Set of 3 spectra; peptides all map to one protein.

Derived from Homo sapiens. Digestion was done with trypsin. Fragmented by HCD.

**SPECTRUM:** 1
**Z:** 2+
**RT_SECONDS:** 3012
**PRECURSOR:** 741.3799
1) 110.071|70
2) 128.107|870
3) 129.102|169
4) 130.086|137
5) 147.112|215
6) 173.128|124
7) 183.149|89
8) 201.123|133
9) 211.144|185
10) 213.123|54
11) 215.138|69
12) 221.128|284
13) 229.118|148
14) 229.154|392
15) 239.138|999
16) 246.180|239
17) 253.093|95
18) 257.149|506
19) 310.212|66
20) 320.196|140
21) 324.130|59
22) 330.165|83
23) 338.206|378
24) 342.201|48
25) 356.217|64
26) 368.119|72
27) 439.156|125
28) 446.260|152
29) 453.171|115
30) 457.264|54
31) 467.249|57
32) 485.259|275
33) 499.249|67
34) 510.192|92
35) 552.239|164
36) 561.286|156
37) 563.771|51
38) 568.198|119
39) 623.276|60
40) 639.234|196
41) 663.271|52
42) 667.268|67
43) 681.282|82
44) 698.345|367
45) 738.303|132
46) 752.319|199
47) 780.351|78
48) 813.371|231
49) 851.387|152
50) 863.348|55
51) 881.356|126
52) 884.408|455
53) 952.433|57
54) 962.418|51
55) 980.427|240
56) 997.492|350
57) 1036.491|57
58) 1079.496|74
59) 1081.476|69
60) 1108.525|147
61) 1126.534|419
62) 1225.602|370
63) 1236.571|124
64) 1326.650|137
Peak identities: 147.11 y1 | 246.18 y2 | 446.26 y4 | 561.29 y5 | 698.35 y6 | 813.37 y7 | 884.41 y8 | 997.49 y9 | 499.25 y9^2+ | 1126.53 y10 | 563.77 y10^2+ | 1225.60 y11 | 1326.65 y12 | 257.15 b2 | 356.22 b3 | 485.26 b4 | 1036.49 b9 | 1236.57 b11 | 129.10 y1-H2O | 130.09 y1-NH3 | 1108.53 y10-H2O | 239.14 b2-H2O | 338.21 b3-H2O | 467.25 b4-H2O | 128.11 a1 | 229.15 a2 | 457.26 a4 | 173.13 internal-TV-CO | 201.12 internal-TV | 229.12 internal-VE | 253.09 internal-DH | 324.13 internal-ADH | 330.17 internal-TVE | 342.20 internal-VEL | 368.12 internal-DHD | 439.16 internal-ADHD | 453.17 internal-HDAE | 110.07 immonium H
First choice: [+42.0106]-LTVELADHDAEVK
How sure: 99%

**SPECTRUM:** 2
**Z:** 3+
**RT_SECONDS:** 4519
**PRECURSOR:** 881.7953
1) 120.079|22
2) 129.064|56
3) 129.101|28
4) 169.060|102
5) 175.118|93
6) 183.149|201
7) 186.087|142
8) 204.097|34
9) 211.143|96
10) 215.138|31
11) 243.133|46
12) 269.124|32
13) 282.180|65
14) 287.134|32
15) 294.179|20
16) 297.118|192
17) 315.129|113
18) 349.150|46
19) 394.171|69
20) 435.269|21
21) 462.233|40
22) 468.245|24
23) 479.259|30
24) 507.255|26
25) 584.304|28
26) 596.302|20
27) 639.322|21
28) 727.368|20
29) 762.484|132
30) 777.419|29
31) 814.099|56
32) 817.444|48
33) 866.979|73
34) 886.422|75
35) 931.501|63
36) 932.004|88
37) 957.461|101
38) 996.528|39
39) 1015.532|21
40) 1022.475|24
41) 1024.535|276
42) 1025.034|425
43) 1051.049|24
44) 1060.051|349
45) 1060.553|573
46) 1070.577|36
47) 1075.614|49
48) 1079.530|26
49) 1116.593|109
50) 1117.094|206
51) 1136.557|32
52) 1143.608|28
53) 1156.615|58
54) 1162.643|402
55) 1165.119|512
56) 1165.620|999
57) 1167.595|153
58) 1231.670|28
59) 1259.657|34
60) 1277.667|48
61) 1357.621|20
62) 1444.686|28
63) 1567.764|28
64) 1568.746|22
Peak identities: 175.12 y1 | 435.27 y3 | 762.48 y6 | 1075.61 y9 | 1162.64 y10 | 1277.67 y11 | 817.44 y14^2+ | 866.98 y15^2+ | 931.50 y16^2+ | 1024.54 y18^2+ | 1060.05 y19^2+ | 1116.59 y20^2+ | 1165.12 y21^2+ | 315.13 b3 | 596.30 b6 | 1568.75 b15 | 1259.66 y11-H2O | 1015.53 y18-H2O^2+ | 1051.05 y19-H2O^2+ | 1156.62 y21-NH3^2+ | 169.06 b2-H2O | 297.12 b3-H2O | 394.17 b4-H2O | 507.26 b5-H2O | 287.13 a3 | 129.06 internal-AG | 183.15 internal-PL-CO | 186.09 internal-GQ | 211.14 internal-PL | 215.14 internal-TI | 282.18 internal-PLA | 468.25 internal-PLAGE | 120.08 immonium F | 932.00 y16^2+ isotope | 1025.03 y18^2+ isotope | 1060.55 y19^2+ isotope | 1117.09 y20^2+ isotope | 1165.62 y21^2+ isotope
First choice: EGQPLAGEEVSIRN[+0.9840]SPTDTILFIR
How sure: 99%

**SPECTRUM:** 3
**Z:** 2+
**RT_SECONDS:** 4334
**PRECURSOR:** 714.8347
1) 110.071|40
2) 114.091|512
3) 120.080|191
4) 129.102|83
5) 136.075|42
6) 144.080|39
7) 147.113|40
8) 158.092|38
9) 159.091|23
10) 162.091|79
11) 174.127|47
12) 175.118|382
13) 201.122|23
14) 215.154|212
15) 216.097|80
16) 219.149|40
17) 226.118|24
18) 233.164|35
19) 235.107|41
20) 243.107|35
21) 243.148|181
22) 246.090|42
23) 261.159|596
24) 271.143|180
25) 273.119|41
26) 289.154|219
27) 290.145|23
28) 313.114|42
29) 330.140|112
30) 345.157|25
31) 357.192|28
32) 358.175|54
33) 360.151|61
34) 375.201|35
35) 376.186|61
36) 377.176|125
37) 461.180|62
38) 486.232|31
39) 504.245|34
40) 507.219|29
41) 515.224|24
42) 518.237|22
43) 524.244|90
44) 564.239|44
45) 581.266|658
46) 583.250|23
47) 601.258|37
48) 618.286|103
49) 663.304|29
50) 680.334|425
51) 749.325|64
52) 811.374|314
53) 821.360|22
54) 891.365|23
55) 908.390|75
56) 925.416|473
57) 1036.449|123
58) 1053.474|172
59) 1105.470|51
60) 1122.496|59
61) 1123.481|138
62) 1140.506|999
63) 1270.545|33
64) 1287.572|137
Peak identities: 175.12 y1 | 290.15 y2 | 377.18 y3 | 524.24 y4 | 581.27 y5 | 680.33 y6 | 811.37 y7 | 925.42 y8 | 1053.47 y9 | 1140.51 y10 | 1287.57 y11 | 289.15 b2 | 376.19 b3 | 504.25 b4 | 618.29 b5 | 749.33 b6 | 158.09 y1-NH3 | 273.12 y2-NH3 | 360.15 y3-NH3 | 507.22 y4-NH3 | 564.24 y5-NH3 | 663.30 y6-NH3 | 908.39 y8-NH3 | 1036.45 y9-NH3 | 518.24 y9-H2O^2+ | 1123.48 y10-NH3 | 1270.55 y11-NH3 | 271.14 b2-H2O | 358.18 b3-H2O | 486.23 b4-H2O | 601.26 b5-NH3 | 1122.50 b10-NH3 | 114.09 a1 | 261.16 a2 | 216.10 internal-SQ | 235.11 internal-FS | 243.11 internal-QN | 246.09 internal-NM | 330.14 internal-SQN | 345.16 internal-NMV | 461.18 internal-SQNM | 120.08 immonium F
First choice: [+42.0106]-VFSQNMVGFSDR
How sure: 99%

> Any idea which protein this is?
Myosin-binding protein C, cardiac-type (MYBPC3, Q14896).

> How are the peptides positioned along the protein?
LTVELADHDAEVK (383-395), EGQPLAGEEVSIRNSPTDTILFIR (1010-1033), VFSQNMVGFSDR (1139-1150).

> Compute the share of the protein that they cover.
49/1274 residues (4%).